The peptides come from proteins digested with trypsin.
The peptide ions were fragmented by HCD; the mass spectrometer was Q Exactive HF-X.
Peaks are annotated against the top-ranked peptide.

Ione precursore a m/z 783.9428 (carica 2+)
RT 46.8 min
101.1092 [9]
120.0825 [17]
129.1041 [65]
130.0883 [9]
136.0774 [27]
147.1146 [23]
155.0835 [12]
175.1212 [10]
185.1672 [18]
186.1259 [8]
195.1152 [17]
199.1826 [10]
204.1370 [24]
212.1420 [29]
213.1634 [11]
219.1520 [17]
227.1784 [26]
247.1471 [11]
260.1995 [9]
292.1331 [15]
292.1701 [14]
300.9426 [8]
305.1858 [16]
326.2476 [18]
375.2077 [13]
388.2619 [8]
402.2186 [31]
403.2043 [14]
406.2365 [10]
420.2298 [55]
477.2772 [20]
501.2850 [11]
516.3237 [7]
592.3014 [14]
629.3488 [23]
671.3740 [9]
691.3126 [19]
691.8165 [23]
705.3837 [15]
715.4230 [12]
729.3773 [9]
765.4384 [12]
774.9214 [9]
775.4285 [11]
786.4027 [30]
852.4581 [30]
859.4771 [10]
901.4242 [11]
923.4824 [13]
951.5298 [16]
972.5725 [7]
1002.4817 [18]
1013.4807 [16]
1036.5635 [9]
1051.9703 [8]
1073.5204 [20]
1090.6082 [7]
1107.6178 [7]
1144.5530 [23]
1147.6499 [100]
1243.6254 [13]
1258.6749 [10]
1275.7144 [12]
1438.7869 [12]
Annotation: 101.1092 a1, 120.0825 imm F, 129.1041 y1-H2O, 130.0883 y1-NH3, 136.0774 imm Y, 147.1146 y1, 186.1259 y2-H2O, 204.1370 y2, 219.1520 int(VF-CO), 247.1471 int(VF), 292.1331 int(YQ), 292.1701 b2, 305.1858 y3, 402.2186 b3-H2O, 403.2043 b3-NH3, 406.2365 y4, 420.2298 b3, 477.2772 y5, 592.3014 y6, 629.3488 y12-H2O++, 705.3837 y7, 715.4230 b6, 775.4285 parent-NH3++, 852.4581 y8, 951.5298 y9, 1090.6082 b9, 1147.6499 y11, 1258.6749 y12-NH3, 1275.7144 y12, 1438.7869 y13
Rank 1: KYQPVVFLDATTGK (0.99)
Modified residues: none
Chemical formula: C73H115N17O21
Precursor mass error: +16.4 ppm
Measured neutral mass: 1565.871 Da
Peptide ends: one end was not made by the enzyme
Order taken from the database: P4-V5